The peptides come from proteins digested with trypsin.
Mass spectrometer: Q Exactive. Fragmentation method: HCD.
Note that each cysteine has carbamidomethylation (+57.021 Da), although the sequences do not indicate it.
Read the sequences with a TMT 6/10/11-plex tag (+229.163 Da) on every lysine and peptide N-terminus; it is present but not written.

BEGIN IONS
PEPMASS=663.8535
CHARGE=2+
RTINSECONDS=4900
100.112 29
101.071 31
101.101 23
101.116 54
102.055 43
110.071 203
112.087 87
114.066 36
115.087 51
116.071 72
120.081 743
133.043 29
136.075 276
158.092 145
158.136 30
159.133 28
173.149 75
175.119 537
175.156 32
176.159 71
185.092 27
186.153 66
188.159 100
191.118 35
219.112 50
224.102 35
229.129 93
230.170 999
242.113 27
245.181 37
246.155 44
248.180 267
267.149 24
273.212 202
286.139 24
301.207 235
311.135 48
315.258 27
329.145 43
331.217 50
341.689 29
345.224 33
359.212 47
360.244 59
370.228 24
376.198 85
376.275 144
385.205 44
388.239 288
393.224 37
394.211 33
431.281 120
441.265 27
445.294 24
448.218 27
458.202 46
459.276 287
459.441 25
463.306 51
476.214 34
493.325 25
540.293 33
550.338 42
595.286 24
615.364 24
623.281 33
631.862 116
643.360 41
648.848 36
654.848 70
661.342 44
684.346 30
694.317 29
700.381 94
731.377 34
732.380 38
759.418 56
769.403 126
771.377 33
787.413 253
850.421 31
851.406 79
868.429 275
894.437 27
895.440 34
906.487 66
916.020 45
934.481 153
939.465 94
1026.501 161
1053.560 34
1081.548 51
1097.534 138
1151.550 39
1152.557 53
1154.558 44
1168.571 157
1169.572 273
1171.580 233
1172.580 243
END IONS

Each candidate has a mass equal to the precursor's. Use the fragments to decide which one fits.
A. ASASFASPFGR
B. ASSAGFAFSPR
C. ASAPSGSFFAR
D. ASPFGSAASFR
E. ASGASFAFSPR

Pick C, ASAPSGSFFAR.

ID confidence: 99%
Ions assigned: {"imm. R-NH3": 112.087, "imm. F": 120.081, "y1-NH3+": 158.092, "y1+": 175.119, "PS internal": 185.092, "FA-CO internal": 191.118, "FA internal": 219.112, "PSG-H2O internal": 224.102, "y2-NH3+": 229.129, "tag ion": 230.170, "PSG internal": 242.113, "y2+": 246.155, "a1+": 273.212, "b1+": 301.207, "PSGS internal": 329.145, "a2+": 360.244, "b2-H2O+": 370.228, "y3-NH3+": 376.198, "b2+": 388.239, "y3+": 393.224, "a3+": 431.281, "b3-H2O+": 441.265, "b3+": 459.276, "PSGSF internal": 476.214, "y4+": 540.293, "a5+": 615.364, "PSGSFF internal": 623.281, "b5+": 643.360, "precursor-H2O++": 654.848, "y6+": 684.346, "b6+": 700.381, "a7+": 759.418, "b7-H2O+": 769.403, "y7+": 771.377, "b7+": 787.413, "y8-H2O+": 850.421, "y8-NH3+": 851.406, "y8+": 868.429, "a8+": 906.487, "b8+": 934.481, "y9+": 939.465, "y10+": 1026.501, "a9+": 1053.560, "b9+": 1081.548}